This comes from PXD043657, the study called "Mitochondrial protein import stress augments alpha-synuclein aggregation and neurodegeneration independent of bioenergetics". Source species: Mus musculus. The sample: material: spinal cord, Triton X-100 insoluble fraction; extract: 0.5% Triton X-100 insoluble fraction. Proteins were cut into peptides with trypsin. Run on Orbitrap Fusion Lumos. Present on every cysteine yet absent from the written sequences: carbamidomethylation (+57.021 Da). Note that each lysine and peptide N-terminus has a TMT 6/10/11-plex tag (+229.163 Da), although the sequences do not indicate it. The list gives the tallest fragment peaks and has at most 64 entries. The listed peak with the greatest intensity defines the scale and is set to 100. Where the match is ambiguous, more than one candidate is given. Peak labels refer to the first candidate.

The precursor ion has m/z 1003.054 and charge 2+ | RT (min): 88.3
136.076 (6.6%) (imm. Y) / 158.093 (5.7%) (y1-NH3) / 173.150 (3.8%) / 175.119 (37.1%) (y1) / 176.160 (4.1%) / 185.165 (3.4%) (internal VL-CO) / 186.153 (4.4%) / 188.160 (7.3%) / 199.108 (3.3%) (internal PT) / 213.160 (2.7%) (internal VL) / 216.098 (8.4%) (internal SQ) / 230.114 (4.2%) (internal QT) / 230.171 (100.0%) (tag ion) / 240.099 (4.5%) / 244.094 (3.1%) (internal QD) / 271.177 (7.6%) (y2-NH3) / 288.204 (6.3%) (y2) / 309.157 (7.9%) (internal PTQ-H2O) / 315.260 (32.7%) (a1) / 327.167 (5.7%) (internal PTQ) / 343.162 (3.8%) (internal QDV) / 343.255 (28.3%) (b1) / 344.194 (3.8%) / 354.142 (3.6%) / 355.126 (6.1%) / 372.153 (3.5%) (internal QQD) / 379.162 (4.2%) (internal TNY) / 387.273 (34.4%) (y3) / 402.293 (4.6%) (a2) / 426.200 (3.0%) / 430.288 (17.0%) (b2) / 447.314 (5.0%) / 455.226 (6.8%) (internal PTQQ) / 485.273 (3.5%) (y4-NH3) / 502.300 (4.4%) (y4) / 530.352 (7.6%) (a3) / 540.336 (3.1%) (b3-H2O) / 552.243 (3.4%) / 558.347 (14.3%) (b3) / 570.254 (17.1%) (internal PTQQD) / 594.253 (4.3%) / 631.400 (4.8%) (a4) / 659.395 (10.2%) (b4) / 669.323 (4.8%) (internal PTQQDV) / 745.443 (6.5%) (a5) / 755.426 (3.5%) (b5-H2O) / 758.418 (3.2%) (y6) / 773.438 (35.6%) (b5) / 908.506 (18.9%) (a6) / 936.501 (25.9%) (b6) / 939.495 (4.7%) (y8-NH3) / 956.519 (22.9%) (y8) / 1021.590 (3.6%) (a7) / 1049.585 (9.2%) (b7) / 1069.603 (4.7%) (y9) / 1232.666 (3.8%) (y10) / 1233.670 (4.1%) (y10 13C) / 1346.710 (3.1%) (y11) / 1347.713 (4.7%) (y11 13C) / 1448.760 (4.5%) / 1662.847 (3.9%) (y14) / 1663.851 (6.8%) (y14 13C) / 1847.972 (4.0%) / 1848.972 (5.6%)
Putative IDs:
- ISQTNYIPTQQDVLR: near certain, 99%
Elemental formula: C85[13C]4H146N23[15N]O28
Theoretical neutral mass: 2004.0843 Da
Share of listed intensity explained: 89%
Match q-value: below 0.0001
Protein: Guanine nucleotide-binding protein G(i) subunit alpha-3 (Gnai3, Q9DC51)
Organism: Mus musculus
Order taken from the database: P8-T9